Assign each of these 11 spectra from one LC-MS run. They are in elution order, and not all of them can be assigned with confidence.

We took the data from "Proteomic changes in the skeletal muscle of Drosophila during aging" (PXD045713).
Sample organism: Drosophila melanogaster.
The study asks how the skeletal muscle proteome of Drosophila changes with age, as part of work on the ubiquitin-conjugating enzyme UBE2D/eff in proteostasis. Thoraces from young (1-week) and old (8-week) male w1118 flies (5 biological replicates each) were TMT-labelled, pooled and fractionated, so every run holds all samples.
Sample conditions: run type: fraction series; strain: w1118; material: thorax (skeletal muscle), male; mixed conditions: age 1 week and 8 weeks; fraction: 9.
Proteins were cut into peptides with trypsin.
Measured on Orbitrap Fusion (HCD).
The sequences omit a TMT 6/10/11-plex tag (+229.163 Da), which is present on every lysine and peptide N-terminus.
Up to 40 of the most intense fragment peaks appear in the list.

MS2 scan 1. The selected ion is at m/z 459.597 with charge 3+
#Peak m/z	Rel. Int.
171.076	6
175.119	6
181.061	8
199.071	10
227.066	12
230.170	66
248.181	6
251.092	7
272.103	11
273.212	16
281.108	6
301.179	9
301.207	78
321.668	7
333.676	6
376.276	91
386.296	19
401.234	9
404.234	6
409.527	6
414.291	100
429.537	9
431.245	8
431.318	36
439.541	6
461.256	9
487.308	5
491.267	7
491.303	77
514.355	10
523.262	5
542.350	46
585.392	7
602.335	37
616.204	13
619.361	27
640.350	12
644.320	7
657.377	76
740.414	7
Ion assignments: {"y1 +K": 376.276, "y2 +D": 491.303, "y3 +Q": 619.361, "b1 +A": 301.207, "b2 +L": 414.291, "b3 +Q": 542.350, "b4 +D": 657.377, "y3-NH3": 602.335, "y3-H2O++": 301.179, "b4-NH3": 640.350, "b5-H2O": 740.414, "a1": 273.212, "a2": 386.296, "a3": 514.355, "whole tag": 230.170}
First choice: ALQDTQDK 99%
Mods: only the fixed ones
Elemental formula: C53[13C]8H103N13[15N]2O20
Monoisotopic mass: 1375.7713 Da
Share of listed intensity explained: 75%

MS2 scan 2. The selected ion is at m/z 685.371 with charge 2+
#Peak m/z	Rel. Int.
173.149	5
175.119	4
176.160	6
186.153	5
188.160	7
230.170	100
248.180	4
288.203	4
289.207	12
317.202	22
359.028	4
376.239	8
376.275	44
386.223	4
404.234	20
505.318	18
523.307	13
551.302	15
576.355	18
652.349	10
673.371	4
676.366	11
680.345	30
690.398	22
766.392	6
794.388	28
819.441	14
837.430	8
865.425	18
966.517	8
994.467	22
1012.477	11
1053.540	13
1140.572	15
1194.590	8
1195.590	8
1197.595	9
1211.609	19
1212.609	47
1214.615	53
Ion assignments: {"y1 +K": 376.275, "y2 +E": 505.318, "y3 +A": 576.355, "y5 +QD": 819.441, "y6 +F": 966.517, "y7 +S": 1053.540, "b1 +S": 317.202, "b2 +S": 404.234, "b3 +F": 551.302, "b5 +QD": 794.388, "b6 +A": 865.425, "b7 +E": 994.467, "y4-H2O": 673.371, "b2-H2O": 386.223, "a1": 289.207, "a2": 376.239, "a3": 523.307, "a5": 766.392, "a6": 837.430, "p-H2O++": 676.366, "whole tag": 230.170}
First choice: SSFQDAEK 90%
Mods: only the fixed ones
Elemental formula: C54[13C]8H98N12[15N]2O20
Monoisotopic mass: 1368.7291 Da
Share of listed intensity explained: 60%
Source protein: Fife, isoform D (Fife, M9PE32)
Position in protein: 881-888

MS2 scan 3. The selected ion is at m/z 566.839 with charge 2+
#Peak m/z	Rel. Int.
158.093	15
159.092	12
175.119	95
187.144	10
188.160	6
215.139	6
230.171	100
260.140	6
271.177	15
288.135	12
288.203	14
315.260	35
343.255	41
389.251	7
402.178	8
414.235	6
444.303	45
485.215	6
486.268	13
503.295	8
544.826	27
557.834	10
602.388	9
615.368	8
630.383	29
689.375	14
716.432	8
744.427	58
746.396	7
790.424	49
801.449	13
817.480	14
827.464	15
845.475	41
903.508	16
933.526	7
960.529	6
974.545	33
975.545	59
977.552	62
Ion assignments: {"y1 +R": 175.119, "y2 +I": 288.203, "y3 +T": 389.251, "y4 +N": 503.295, "y5 +W": 689.375, "y6 +T": 790.424, "b1 +I": 343.255, "b2 +T": 444.303, "b3 +W": 630.383, "b4 +N": 744.427, "b5 +T": 845.475, "y1-NH3": 158.093, "y2-NH3": 271.177, "y4-NH3": 486.268, "b5-H2O": 827.464, "a1": 315.260, "a3": 602.388, "a4": 716.432, "a5": 817.480, "p-H2O++": 557.834, "TI-CO internal": 187.144, "TI internal": 215.139, "TW-CO internal": 260.140, "TW internal": 288.135, "TWN internal": 402.178, "immonium W": 159.092, "whole tag": 230.171}
First choice: ITWNTIR 98%
Mods: only the fixed ones
Elemental formula: C49[13C]4H86N13[15N]O13
Monoisotopic mass: 1131.6603 Da
Share of listed intensity explained: 73%
Source protein: V-type proton ATPase catalytic subunit A isoform 1 (Vha68-1, P48602)
Position in protein: 562-568

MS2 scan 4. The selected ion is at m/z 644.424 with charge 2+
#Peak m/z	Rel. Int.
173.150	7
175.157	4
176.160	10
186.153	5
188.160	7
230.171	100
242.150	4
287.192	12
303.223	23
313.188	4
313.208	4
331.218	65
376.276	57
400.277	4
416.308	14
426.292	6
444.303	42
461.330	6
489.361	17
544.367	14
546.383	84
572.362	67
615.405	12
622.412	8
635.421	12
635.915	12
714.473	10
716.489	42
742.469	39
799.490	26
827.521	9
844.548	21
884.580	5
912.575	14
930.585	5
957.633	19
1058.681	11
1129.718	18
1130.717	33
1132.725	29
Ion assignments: {"y1 +K": 376.276, "y2 +L": 489.361, "y3 +G": 546.383, "y5 +AV": 716.489, "y6 +Q": 844.548, "y7 +L": 957.633, "b1 +T": 331.218, "b2 +L": 444.303, "b3 +Q": 572.362, "b5 +AV": 742.469, "b6 +G": 799.490, "b7 +L": 912.575, "y6-NH3": 827.521, "b2-H2O": 426.292, "a1": 303.223, "a2": 416.308, "a3": 544.367, "a5": 714.473, "a7": 884.580, "p-H2O++": 635.421, "p-NH3++": 635.915, "LQ internal": 242.150, "LQA internal": 313.188, "whole tag": 230.171}
First choice: TLQAVGLK 90%
Mods: only the fixed ones
Elemental formula: C53[13C]8H108N12[15N]2O15
Monoisotopic mass: 1286.8328 Da
Share of listed intensity explained: 80%
Source protein: Fas-associated factor (Faf2, O77047)
Position in protein: 445-452

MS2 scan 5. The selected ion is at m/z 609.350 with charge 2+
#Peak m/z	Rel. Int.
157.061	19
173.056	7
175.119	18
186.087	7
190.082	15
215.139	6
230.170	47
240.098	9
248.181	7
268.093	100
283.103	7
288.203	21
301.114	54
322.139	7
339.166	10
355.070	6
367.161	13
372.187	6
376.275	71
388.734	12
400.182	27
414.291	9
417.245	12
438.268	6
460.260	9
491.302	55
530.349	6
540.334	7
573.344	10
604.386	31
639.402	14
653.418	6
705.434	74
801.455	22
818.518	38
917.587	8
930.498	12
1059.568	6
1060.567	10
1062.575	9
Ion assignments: {"y1 +R": 175.119, "y2 +I": 288.203, "y3 +E": 417.245, "b2 +TE": 460.260, "b3 +L": 573.344, "b5 +LD": 801.455, "b6 +E": 930.498, "whole tag": 230.170}
First choice: TELLDEIR 80%

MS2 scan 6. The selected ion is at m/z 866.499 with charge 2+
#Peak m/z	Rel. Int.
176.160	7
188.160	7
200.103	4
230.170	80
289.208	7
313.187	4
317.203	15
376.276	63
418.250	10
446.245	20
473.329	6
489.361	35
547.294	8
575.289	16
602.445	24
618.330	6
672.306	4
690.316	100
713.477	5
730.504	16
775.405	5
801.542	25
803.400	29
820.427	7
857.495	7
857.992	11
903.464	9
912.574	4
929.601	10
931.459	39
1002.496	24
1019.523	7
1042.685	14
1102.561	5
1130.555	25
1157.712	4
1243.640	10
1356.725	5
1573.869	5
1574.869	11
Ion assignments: {"y1 +K": 376.276, "y2 +L": 489.361, "y3 +L": 602.445, "b1 +S": 317.203, "b2 +E": 446.245, "b3 +T": 547.294, "y4-H2O": 713.477, "a1": 289.208, "a2": 418.250, "p-H2O++": 857.495, "whole tag": 230.170, "p-H2O++ isotope": 857.992}
First choice: SETEDPIELLK 65%

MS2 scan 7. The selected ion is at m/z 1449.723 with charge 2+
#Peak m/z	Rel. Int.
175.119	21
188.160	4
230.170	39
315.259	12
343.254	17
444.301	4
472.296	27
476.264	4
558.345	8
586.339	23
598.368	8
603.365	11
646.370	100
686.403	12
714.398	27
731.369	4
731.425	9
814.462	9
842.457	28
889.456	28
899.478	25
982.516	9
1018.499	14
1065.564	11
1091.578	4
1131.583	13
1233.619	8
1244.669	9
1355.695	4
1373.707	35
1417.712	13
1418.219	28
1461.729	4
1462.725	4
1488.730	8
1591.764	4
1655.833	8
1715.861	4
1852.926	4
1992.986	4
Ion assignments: {"y1 +R": 175.119, "y4 +MVA": 476.264, "y6 +GI": 646.370, "y9 +AGD": 889.456, "y10 +E": 1018.499, "y11 +I": 1131.583, "y12 +I": 1244.669, "y13 +E": 1373.707, "y14 +D": 1488.730, "y16 +NL": 1715.861, "y17 +H": 1852.926, "b1 +I": 343.254, "b2 +E": 472.296, "b3 +N": 586.339, "b4 +Q": 714.398, "b5 +Q": 842.457, "b6 +G": 899.478, "y13-H2O": 1355.695, "y19-CH4SO": 1992.986, "b7-CH4SO": 982.516, "b9-CH4SO": 1233.619, "b11-CH4SO": 1461.729, "a1": 315.259, "a2": 444.301, "a3": 558.345, "a4": 686.403, "a5": 814.462, "p-CH4SO++": 1417.712, "whole tag": 230.170, "p-CH4SO++ isotope": 1418.219, "b11-CH4SO isotope": 1462.725}
First choice: IENQQGM[Oxidation]HNLDEIIEAGDGIMVAR 99%
Mods: oxidation on M7
Elemental formula: C118[13C]4H201N34[15N]O42S2
Monoisotopic mass: 2897.4214 Da
Share of listed intensity explained: 90%
Source protein: Pyruvate kinase (Pyk, O62619)
Position in protein: 274-297

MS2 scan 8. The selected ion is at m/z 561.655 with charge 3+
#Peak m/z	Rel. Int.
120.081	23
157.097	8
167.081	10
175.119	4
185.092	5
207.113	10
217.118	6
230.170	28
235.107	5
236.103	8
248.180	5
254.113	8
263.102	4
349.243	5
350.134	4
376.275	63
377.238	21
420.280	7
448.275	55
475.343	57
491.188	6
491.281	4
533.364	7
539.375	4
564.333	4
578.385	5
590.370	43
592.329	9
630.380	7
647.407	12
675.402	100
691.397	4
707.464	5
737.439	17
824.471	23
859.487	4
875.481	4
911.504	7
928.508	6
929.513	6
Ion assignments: {"y1 +K": 376.275, "y2 +V": 475.343, "y3 +D": 590.370, "y4 +F": 737.439, "y5 +S": 824.471, "y6 +S": 911.504, "b1 +F": 377.238, "b2 +A": 448.275, "b4 +LN": 675.402, "b6 +PS": 859.487, "b7-H2O": 928.508, "a1": 349.243, "a2": 420.280, "a3": 533.364, "a4": 647.407, "PS-CO internal": 157.097, "PS-H2O internal": 167.081, "PS internal": 185.092, "SF-CO internal": 207.113, "SF internal": 235.107, "FD internal": 263.102, "SFD internal": 350.134, "immonium F": 120.081, "whole tag": 230.170, "b7-H2O isotope": 929.513}
First choice: FALNPSSFDVK 99%
Mods: only the fixed ones
Elemental formula: C73[13C]8H125N15[15N]2O21
Monoisotopic mass: 1681.9445 Da
Share of listed intensity explained: 87%

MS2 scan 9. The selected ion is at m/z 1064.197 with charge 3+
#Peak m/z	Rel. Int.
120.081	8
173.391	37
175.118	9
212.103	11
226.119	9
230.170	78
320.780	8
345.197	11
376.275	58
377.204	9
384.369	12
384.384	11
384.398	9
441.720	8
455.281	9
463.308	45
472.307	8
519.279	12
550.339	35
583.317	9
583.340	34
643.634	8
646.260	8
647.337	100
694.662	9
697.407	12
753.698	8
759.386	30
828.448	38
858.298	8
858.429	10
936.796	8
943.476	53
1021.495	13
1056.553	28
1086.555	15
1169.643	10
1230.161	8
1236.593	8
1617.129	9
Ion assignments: {"y1 +K": 376.275, "y2 +S": 463.308, "y3 +S": 550.339, "y4 +F": 697.407, "y5 +M": 828.448, "y6 +D": 943.476, "y7 +I": 1056.553, "y8 +L": 1169.643, "b1 +M[Oxidation]": 377.204, "b3 +AA": 519.279, "b4 +Q": 647.337, "b6 +PN": 858.429, "b7 +Y": 1021.495, "b9 +QS": 1236.593, "b3-CH4SO": 455.281, "b4-CH4SO": 583.340, "PN internal": 212.103, "QP internal": 226.119, "immonium F": 120.081, "whole tag": 230.170}
First choice: M[Oxidation]AAQPNYQSLNGNGAQMLIDMFSSK 99%
Mods: oxidation on M1
Elemental formula: C131[13C]8H222N34[15N]2O43S3
Monoisotopic mass: 3189.5663 Da
Share of listed intensity explained: 72%

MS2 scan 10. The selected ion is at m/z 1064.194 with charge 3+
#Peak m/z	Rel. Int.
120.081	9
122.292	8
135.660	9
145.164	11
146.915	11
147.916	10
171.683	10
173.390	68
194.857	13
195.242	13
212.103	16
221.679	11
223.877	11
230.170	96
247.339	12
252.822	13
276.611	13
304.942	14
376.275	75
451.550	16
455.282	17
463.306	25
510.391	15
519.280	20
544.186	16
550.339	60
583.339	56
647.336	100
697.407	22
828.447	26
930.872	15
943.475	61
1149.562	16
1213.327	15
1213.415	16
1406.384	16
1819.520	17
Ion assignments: {"y1 +K": 376.275, "y2 +S": 463.306, "y3 +S": 550.339, "y4 +F": 697.407, "y5 +M": 828.447, "y6 +D": 943.475, "b3 +M[Oxidation]AA": 519.280, "b4 +Q": 647.336, "b8": 1149.562, "b3-CH4SO": 455.282, "b4-CH4SO": 583.339, "PN internal": 212.103, "immonium F": 120.081, "whole tag": 230.170}
First choice: M[Oxidation]AAQPNYQSLNGNGAQMLIDMFSSK 90%
Mods: oxidation on M1
Elemental formula: C131[13C]8H222N34[15N]2O43S3
Monoisotopic mass: 3189.5663 Da
Share of listed intensity explained: 63%

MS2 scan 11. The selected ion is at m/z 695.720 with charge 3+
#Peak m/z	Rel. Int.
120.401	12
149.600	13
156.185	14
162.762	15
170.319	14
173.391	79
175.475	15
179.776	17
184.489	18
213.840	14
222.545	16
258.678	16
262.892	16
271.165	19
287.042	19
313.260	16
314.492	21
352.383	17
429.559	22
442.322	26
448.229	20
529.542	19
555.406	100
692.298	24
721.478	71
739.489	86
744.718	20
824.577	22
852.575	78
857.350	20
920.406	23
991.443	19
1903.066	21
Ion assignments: {"y3 +SWR": 448.229, "y5 +ED": 692.298, "y7 +LD": 920.406, "y8 +A": 991.443, "b2 +LV": 442.322, "b3 +L": 555.406, "b5 +PS": 739.489, "b6 +L": 852.575, "b5-H2O": 721.478, "a6": 824.577}
First choice: LVLPSLLEALDEDSWR 99%
Mods: only the fixed ones
Elemental formula: C92[13C]4H154N21[15N]O29
Monoisotopic mass: 2084.1357 Da
Share of listed intensity explained: 51%
Source protein: Lethal (3) 80Fj, isoform A (l(3)80Fj, Q7PLL6)
Position in protein: 1455-1470